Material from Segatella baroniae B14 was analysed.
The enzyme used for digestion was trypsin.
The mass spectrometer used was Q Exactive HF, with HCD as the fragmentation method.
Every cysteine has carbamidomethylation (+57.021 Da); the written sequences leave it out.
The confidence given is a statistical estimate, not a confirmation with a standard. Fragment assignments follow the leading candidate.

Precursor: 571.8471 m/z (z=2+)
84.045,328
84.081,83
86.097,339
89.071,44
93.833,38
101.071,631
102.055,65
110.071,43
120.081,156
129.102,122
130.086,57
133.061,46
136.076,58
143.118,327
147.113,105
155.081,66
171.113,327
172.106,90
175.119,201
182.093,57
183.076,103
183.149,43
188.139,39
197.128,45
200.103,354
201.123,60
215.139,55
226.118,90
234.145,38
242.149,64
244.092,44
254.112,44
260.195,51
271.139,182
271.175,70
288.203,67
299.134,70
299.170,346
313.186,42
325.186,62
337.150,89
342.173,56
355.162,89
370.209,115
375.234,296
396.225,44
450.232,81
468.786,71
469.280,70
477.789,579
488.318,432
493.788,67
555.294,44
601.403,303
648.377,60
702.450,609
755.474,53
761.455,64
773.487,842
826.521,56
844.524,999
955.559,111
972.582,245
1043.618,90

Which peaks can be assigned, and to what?
844.52 y8; 773.49 y7; 101.07 imm(Q); 702.45 y6; 477.79 y9-18^2+; 488.32 y4; 200.10 internal AQ; 299.17 b3; 86.10 imm(L/I); 84.05 imm(Q-17); 143.12 a2; 171.11 b2; 601.40 y5; 375.23 y3; 972.58 y9; 175.12 y1; 271.14 internal AQA; 370.21 b4; 955.56 y9-17; 172.11 internal AQ-28; 1043.62 y10; 271.18 a3; 288.20 y2; 201.12 internal LS; 826.52 y8-18; 215.14 internal TL; 755.47 y7-18; 197.13 internal TL-18

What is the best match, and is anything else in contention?
  VAQAATLLSLR 0.99

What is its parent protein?
Penicillin-binding protein 2 (pbp, D8DX01), residues 90 to 100.

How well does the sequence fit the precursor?
Referenced to the computed m/z of 571.8482, the error is -2.0 ppm.